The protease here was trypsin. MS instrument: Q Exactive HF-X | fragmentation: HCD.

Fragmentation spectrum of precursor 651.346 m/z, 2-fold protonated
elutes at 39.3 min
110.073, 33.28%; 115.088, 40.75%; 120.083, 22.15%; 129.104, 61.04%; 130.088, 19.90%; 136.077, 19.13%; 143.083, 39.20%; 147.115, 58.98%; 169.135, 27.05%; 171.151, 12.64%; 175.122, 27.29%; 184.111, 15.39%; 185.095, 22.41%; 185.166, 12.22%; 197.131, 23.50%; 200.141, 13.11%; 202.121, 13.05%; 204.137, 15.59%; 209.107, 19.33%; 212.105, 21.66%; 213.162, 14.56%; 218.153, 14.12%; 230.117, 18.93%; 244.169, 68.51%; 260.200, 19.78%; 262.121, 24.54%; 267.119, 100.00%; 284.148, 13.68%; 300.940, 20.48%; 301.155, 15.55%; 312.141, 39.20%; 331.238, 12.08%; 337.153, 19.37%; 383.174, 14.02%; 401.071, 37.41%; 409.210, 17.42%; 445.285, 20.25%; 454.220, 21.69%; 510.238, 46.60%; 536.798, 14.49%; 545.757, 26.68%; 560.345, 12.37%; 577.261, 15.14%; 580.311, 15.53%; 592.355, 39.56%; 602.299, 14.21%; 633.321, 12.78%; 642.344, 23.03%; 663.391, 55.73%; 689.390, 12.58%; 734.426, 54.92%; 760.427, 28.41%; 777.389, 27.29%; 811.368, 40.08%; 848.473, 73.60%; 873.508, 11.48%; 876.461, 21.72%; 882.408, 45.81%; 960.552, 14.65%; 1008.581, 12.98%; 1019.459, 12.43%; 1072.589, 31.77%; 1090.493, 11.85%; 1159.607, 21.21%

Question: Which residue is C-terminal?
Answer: It is lysine (K).

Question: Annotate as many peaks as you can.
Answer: y1-H2O (129.104) | y1-NH3 (130.088) | y1 (147.115) | a2 (202.121) | b2-H2O (212.105) | b2 (230.117) | y2 (244.169) | b4-NH3 (409.210) | y10^2+ (536.798) | p-H2O^2+ (642.344) | y7 (777.389) | y8 (876.461) | y10-CH4SO (1008.581) | y10 (1072.589)

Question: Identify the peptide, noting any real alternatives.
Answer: {"QTPVVSIEGM(ox)PK": 0.90}
Another precursor seems to contribute: AAAESLAEAQTLK, 2+, precursor 651.86. Ions: b2 (143.083) | y2 (260.200) | y5 (560.345) | y6 (689.390) | y7 (760.427) | y9 (960.552)